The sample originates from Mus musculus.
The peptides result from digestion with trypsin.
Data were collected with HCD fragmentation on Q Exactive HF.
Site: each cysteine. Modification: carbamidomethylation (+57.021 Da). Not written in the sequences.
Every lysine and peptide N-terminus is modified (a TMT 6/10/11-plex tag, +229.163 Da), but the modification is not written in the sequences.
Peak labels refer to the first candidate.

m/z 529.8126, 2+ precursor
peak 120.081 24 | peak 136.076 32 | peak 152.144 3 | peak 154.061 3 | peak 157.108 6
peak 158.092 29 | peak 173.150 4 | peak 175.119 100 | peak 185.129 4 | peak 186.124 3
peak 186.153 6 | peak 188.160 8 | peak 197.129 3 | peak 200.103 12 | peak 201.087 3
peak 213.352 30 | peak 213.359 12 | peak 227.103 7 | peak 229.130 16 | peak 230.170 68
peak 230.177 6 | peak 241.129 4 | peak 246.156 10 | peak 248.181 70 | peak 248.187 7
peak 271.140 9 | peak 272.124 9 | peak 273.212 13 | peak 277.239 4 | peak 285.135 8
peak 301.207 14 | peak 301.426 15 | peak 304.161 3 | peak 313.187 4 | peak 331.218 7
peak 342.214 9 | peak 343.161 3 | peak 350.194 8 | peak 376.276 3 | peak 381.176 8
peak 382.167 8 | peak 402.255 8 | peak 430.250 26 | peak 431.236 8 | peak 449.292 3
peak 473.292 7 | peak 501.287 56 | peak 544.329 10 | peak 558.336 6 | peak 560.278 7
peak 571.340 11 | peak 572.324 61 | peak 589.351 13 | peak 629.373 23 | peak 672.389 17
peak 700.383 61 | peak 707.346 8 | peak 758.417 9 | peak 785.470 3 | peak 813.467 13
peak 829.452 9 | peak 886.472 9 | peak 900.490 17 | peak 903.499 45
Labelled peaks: 175.119 (y1+) | 246.156 (y2+) | 558.336 (y5+) | 629.373 (y6+) | 758.417 (y7+) | 301.207 (b1+) | 430.250 (b2+) | 501.287 (b3+) | 572.324 (b4+) | 700.383 (b5+) | 813.467 (b6+) | 157.108 (y1-H2O+) | 158.092 (y1-NH3+) | 229.130 (y2-NH3+) | 342.214 (y3-NH3+) | 273.212 (a1+) | 402.255 (a2+) | 473.292 (a3+) | 544.329 (a4+) | 672.389 (a5+) | 785.470 (a6+) | 185.129 (int(LA)) | 200.103 (int(AQ)) | 201.087 (int(EA)) | 271.140 (int(AAQ)) | 272.124 (int(EAA)) | 313.187 (int(AQL)) | 230.170 (tag ion)
What it could be: {"AEAAQLAR": "very strong, 99%"}
Formula: C42[13C]4H80N13[15N]O14 | Calculated mass: 1057.6083 Da | Cleavages seen: 7 of 7 | From protein: Ciliary rootlet coiled-coil protein 2 (Crocc2, F6XLV1) | Position in protein: 839-846 | Observed mass: 1057.611 Da